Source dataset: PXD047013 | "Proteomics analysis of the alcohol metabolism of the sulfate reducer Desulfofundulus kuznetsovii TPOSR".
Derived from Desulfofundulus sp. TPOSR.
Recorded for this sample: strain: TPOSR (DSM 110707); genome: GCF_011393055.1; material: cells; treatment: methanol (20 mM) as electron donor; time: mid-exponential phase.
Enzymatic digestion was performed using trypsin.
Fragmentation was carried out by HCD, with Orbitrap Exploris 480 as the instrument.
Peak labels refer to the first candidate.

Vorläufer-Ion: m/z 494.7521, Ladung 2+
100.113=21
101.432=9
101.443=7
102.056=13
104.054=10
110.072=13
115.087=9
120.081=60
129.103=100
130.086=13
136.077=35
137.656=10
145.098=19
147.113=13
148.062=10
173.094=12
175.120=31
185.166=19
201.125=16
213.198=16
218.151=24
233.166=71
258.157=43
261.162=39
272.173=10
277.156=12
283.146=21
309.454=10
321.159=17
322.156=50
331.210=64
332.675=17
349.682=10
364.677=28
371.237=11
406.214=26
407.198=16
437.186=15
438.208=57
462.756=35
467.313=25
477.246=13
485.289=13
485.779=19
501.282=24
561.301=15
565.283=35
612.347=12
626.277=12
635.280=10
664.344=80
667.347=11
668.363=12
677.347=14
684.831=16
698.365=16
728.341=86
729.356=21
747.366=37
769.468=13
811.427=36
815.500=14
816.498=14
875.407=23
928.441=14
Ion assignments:
mz,ion
175.120,y1+
322.156,y2+
437.186,y3+
565.283,y4+
283.146,y4++
728.341,y5+
364.677,y5++
875.407,y6+
438.208,y6++
261.162,b2+
667.347,b5+
258.157,y2-CH4SO+
501.282,y4-CH4SO+
664.344,y5-CH4SO+
332.675,y5-CH4SO++
406.214,b3-H2O+
233.166,a2+
462.756,parent-CH4SO++
407.198,internal YKD
104.054,Imm-M
120.081,Imm-F
136.077,Imm-Y
Peptide matches:
1. IFYKDM(+15.99)R (confident)
Formula: C45H69N11O12S | Calculated mass: 987.4848 Da | Matched intensity: 51% | Bonds covered: 6 of 6 | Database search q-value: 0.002 | Neutral mass: 987.490 Da | Termini: one end was not made by the enzyme